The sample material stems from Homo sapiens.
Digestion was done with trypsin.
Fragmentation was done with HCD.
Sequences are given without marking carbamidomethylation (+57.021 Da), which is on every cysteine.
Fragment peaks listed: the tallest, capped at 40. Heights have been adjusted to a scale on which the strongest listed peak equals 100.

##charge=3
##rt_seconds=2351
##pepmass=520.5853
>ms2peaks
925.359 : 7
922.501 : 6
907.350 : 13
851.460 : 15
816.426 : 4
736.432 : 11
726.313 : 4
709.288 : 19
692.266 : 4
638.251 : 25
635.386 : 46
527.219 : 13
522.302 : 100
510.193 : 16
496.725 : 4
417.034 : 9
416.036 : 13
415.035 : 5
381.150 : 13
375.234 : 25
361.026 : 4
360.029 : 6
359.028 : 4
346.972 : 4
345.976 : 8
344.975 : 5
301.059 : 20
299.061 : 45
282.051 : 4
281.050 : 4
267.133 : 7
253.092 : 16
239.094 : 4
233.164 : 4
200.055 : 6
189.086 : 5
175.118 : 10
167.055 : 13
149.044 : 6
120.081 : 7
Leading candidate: DHQEQAN[+0.9840]TIFSLR
Probability: 99%
PTMs: deamidation on N7
Chemical formula: C66H102N20O24
Calculated monoisotopic mass: 1558.7376 Da
Matched intensity: 62%
Bond coverage: 10 of 12
Species: Homo sapiens
Precursor neutral mass: 1558.734 Da
Ions assigned: F immonium = 120.08 | y1 = 175.12 | b2 = 253.09 | y3 = 375.23 | b3 = 381.15 | b4 = 510.19 | y4 = 522.30 | y5 = 635.39 | b5 = 638.25 | b6-NH3 = 692.27 | b6 = 709.29 | y6 = 736.43 | y7 = 851.46 | b8-H2O = 907.35 | y8 = 922.50 | b8 = 925.36